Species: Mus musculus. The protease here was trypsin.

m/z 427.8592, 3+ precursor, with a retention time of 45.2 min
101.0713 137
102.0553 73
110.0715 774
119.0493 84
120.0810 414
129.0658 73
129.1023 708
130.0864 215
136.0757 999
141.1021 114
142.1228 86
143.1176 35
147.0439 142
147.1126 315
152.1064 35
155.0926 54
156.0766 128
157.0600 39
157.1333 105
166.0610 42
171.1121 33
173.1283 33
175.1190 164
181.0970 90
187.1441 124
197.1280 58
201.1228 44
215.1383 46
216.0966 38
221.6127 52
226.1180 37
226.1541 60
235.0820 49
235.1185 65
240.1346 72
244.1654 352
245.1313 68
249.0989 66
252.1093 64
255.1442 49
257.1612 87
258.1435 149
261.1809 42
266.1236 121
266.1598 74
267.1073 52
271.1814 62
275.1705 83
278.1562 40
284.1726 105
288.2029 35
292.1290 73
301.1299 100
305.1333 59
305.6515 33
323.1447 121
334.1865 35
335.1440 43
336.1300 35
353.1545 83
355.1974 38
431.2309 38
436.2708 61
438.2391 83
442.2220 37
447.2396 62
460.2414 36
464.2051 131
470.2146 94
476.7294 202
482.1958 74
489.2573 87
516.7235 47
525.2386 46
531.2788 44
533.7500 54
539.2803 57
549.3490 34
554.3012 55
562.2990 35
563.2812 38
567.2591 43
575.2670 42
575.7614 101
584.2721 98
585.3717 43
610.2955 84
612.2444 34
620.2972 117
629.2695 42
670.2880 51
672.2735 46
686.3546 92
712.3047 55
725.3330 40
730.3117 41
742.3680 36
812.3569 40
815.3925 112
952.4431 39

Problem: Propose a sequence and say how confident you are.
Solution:
1. HQGFSDYYHK	99%

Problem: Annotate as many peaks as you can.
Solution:
  101.07 imm. Q
  110.07 imm. H
  120.08 imm. F
  129.10 y_1-H2O
  130.09 y_1-NH3
  136.08 imm. Y
  147.11 y_1
  249.10 b_2-NH3
  266.12 b_2
  266.16 y_2-H2O
  284.17 y_2
  292.13 int. GFS
  305.13 b_3-H2O
  305.65 y_4^2
  323.14 b_3
  442.22 a_4
  447.24 y_3
  470.21 b_4
  610.30 y_4
  672.27 b_6
  725.33 y_5
  812.36 y_6

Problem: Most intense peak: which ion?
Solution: m/z 136.0757 corresponds to imm. Y, i.e. the immonium ion of tyrosine.

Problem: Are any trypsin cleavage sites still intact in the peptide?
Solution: No missed cleavages.